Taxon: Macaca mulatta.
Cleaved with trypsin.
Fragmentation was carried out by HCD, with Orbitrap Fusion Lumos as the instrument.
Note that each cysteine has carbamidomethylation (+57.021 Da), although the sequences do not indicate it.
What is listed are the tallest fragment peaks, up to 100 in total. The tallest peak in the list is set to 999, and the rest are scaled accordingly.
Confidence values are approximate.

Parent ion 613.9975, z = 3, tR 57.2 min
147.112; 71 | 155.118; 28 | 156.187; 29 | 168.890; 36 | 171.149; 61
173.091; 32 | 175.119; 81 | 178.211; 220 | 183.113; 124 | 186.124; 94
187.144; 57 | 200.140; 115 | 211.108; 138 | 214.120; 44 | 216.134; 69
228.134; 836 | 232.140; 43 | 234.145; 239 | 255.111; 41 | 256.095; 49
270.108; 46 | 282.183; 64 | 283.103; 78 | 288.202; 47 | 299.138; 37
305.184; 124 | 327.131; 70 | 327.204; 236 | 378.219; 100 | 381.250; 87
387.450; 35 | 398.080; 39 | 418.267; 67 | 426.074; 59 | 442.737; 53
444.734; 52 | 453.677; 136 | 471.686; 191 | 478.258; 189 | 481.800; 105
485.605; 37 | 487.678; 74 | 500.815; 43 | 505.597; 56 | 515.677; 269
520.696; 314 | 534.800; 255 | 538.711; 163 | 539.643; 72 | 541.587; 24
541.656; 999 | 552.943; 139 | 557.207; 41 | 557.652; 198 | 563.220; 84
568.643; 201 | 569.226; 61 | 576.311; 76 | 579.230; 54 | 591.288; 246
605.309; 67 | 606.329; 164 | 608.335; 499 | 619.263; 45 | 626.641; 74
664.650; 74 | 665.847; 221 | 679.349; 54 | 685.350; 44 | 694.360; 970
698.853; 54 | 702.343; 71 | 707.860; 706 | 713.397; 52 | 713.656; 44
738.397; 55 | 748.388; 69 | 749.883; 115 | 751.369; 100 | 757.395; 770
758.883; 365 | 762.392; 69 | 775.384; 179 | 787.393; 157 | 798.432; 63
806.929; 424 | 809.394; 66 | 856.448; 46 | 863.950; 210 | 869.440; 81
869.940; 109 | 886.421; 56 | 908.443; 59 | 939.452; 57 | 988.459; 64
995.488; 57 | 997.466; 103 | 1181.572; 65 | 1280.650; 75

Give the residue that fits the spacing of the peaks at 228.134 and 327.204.
The step is 99.070; valine (V) has residue mass 99.068 and matches it.

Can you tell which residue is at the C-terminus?
Lysine, i.e. K.

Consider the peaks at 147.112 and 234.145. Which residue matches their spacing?
The residue mass of serine (S) is 87.032, which matches the gap of 87.033.

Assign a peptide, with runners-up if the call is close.
LNVVGTHRIEDGMLASK 0.99

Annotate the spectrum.
  147.112 y1
  200.140 a2
  211.108 b2-NH3
  216.134 y2-H2O
  228.134 b2
  234.145 y2
  305.184 y3
  327.204 b3
  418.267 y4
  606.329 y6
  679.349 y12++
  698.853 y13-H2O++
  707.860 y13++
  748.388 y14-H2O++
  757.395 y14++
  806.929 y15++
  863.950 y16++

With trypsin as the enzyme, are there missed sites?
Yes: after R8 (1 in all).

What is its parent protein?
Vitellogenin domain-containing protein (EGK_05097, G7N9H7), residues 3989 to 4005.

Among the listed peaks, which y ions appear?
y1, y2, y3, y4, y6, y12, y13, y14, y15 and y16.